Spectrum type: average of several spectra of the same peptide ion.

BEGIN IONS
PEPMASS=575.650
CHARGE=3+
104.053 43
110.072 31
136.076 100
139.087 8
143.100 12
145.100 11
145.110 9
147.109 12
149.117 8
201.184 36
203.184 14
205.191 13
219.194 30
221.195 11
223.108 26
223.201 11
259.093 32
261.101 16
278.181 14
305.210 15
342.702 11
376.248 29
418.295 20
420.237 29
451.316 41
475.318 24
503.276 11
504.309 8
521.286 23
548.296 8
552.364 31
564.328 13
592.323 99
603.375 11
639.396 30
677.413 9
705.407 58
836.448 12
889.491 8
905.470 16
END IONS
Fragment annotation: Imm-M (104.053) | Imm-Y (136.076) | cleaved tag (305.210) | b1 (420.237) | y1 (451.316) | b2-H2O (503.276) | b2 (521.286) | y2 (552.364) | a3 (564.328) | b3 (592.323) | y3 (639.396) | a4 (677.413) | b4 (705.407) | b5 (836.448) | y5 (889.491) | b6-H2O (905.470)
Suggested sequence: (+304.21)-DTAIMSYSTK(+304.21)
Probability: 99%
Modifications: an iTRAQ 8-plex tag on the N-terminus and an iTRAQ 8-plex tag on K10 | Explained intensity: 57% | Cleavages seen: 8 of 9 | Protein match: Delta-aminolevulinic acid dehydratase (hemB, P0ACB2) | Taxon: Escherichia coli

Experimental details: The sample was taken from Escherichia coli. Ions fragmented via HCD.